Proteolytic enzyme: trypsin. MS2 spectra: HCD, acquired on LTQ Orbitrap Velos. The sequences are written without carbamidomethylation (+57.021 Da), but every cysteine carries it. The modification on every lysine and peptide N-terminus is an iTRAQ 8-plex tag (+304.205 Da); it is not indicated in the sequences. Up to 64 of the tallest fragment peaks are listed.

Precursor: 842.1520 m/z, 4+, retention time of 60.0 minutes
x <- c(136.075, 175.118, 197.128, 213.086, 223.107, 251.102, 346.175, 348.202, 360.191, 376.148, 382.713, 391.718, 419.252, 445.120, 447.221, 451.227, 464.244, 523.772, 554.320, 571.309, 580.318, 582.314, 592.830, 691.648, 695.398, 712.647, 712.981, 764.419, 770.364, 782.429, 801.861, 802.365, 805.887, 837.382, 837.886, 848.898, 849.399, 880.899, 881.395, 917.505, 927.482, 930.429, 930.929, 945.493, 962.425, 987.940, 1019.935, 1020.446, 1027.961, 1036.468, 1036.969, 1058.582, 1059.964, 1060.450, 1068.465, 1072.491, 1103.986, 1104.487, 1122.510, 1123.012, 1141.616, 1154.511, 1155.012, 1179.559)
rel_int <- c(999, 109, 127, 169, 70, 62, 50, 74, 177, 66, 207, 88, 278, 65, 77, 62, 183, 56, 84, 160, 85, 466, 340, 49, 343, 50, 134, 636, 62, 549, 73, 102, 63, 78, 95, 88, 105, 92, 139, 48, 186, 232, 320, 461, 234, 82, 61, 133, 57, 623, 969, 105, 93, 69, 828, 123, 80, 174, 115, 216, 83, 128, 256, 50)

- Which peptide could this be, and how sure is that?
  NYLSYLTAPDYSAFETDIM[Oxidation]RNEFER (prob. 0.99)

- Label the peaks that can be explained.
  136.08 is imm Y, 175.12 is y1, 213.09 is PD internal, 223.11 is SY-CO internal, 251.10 is SY internal, 376.15 is PDY internal, 419.25 is b1, 451.23 is y3, 554.32 is a2, 582.31 is b2, 695.40 is b3, 712.65 is y17^3, 764.42 is b4-H2O, 782.43 is b4, 801.86 is y12^2, 802.37 is y12^2 13C, 837.38 is y13^2, 837.89 is precursor-NH3^4, 848.90 is y14-CH4SO^2, 849.40 is y14-CH4SO^2 13C, 880.90 is y14^2, 881.40 is y14^2 13C, 917.51 is a5, 927.48 is b5-H2O, 930.43 is y15-CH4SO^2, 930.93 is y15-CH4SO^2 13C, 945.49 is b5, 962.43 is y15^2, 987.94 is y16-CH4SO^2, 1019.94 is y16^2, 1020.45 is y16^2 13C, 1036.47 is y17-CH4SO^2, 1036.97 is y17-CH4SO^2 13C, 1058.58 is b6, 1059.96 is y17-NH3^2, 1060.45 is y17-NH3^2 13C, 1068.47 is y17^2, 1103.99 is y18^2, 1104.49 is y18^2 13C, 1122.51 is y19-CH4SO^2, 1123.01 is y19-CH4SO^2 13C, 1141.62 is b7-H2O, 1154.51 is y19^2, 1155.01 is y19^2 13C

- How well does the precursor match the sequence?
  Calculated m/z: 842.1539; error: -2.3 ppm.

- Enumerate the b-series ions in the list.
  b1, b2, b3, b4, b5 and b6.

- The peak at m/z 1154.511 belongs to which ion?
  The ion at m/z 1154.511 is y19^2, corresponding to the last 19 residues (TAPDYSAFETDIMRNEFER), charge 2+.